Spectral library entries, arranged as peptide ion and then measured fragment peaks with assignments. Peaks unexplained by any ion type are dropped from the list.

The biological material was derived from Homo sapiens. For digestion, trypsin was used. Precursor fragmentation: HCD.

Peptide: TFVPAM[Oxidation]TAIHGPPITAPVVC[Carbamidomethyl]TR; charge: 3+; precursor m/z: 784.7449
120.080/19 [imm(F)]
141.102/10 [internal PA-CO]
169.098/11 [internal PA]
169.134/8 [internal VP-CO]
175.119/14 [y1]
197.128/6 [internal VP]
221.128/100 [a2]
249.123/89 [b2]
316.133/8 [internal PAM[Oxidation]]
348.192/7 [b3]
366.198/8 [y6++]
488.218/15 [internal PAM[Oxidation]TA]
535.268/9 [y4]
601.306/10 [internal PAM[Oxidation]TAI]
605.838/14 [y11++]
702.879/15 [y13++]
731.384/41 [y6]
802.427/10 [y7]
903.481/18 [y8]
971.018/34 [y19-CH4SO++]
994.029/6 [y19-H2O++]
1003.018/27 [y19++]
1113.606/17 [y10]
1210.658/32 [y11]
1267.681/44 [y12]
1404.731/28 [y13]
1517.845/7 [y14]
Conf.: secure, 99%

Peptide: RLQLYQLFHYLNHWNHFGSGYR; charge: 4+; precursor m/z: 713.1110
101.071/15 [imm(Q)]
110.072/100 [imm(H)]
120.081/66 [imm(F)]
127.086/7 [b2-NH3++]
136.076/47 [imm(Y)]
158.092/4 [y1-NH3]
159.092/37 [imm(W)]
175.119/22 [y1]
242.149/4 [internal LQ]
252.108/8 [internal NH]
273.133/6 [internal HY-CO]
285.133/8 [internal FH]
301.127/6 [internal HY]
511.339/13 [b4]
539.257/26 [y5]
600.332/11 [b9++]
674.396/14 [b5]
686.323/28 [y6]
738.419/4 [b11++]
795.428/7 [b12++]
802.457/23 [b6]
823.385/14 [y7]
863.953/7 [b13++]
887.544/8 [a7]
894.417/9 [y14++]
915.544/16 [b7]
937.430/20 [y8]
1034.610/9 [a8]
1062.610/21 [b8]
1123.497/9 [y9]
Conf.: secure, 99%

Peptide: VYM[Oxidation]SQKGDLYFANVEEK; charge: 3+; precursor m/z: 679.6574
120.081/30 [imm(F)]
129.102/11 [y1-H2O]
130.086/3 [y1-NH3]
136.075/100 [imm(Y)]
147.112/6 [y1]
216.097/3 [internal SQ]
219.113/3 [internal FA]
235.144/53 [a2]
258.144/9 [y2-H2O]
263.138/18 [b2]
276.155/15 [y2]
333.155/9 [internal FAN]
363.132/3 [internal M[Oxidation]SQ]
387.186/14 [y3-H2O]
405.196/12 [y3]
410.173/6 [b3]
418.710/7 [y7++]
463.205/11 [b8++]
504.265/9 [y4]
618.310/26 [y5]
625.267/4 [b5]
689.344/60 [y6]
814.400/12 [y14++]
814.895/16 [y14++ 13C]
836.412/74 [y7]
887.916/26 [y15++]
888.420/32 [y15++ 13C]
925.407/17 [b8]
969.439/6 [y16++]
969.946/14 [y16++ 13C]
999.474/19 [y8]
1010.493/3 [a9]
1038.489/24 [b9]
1201.549/7 [b10]
1284.609/7 [y11]
Conf.: secure, 99%

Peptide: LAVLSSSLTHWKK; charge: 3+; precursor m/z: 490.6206
110.072/76 [imm(H)]
129.102/100 [y1-H2O]
130.086/46 [y1-NH3]
147.113/53 [y1]
157.133/79 [a2]
159.092/8 [imm(W)]
185.129/68 [b2]
284.197/11 [b3]
439.229/7 [internal SLTH]
461.284/10 [y3]
537.287/10 [y9++]
598.340/9 [y4]
699.391/10 [y5]
899.493/11 [y7]
986.530/8 [y8]
1056.566/8 [y9-NH3]
1073.565/24 [y9]
Conf.: secure, 99%